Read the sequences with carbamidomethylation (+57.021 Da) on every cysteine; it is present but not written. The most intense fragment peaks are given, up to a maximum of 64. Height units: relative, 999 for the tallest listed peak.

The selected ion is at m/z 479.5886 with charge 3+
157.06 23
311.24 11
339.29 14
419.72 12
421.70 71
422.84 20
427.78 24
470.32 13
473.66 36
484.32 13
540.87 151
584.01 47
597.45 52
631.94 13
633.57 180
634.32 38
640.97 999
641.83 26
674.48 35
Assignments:
* 540.87 = y8 2+
* 597.45 = y9 2+ +L
* 640.97 = y10 2+ +S
* 427.78 = y10 3+
* 470.32 = b5
* 473.66 = prec-H2O 3+
Best hit: GVSLLEAYDKWR
Reliability: high, 99%
Molecular formula: C66H101N17O19
Monoisotopic mass: 1435.7460 Da
Measured neutral mass: 1435.744 Da
Order taken from the database: G1-V2, E6-R12

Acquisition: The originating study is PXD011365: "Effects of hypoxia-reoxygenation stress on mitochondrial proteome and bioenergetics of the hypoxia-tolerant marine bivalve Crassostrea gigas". Source organism: Magallana gigas. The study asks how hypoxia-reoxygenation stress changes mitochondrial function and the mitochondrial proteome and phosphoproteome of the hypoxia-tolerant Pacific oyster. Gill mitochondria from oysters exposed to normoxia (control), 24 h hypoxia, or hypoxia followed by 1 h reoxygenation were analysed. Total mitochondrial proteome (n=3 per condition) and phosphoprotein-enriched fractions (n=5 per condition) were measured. Proteolysis: trypsin. Fragment tolerance: 0.5 m/z.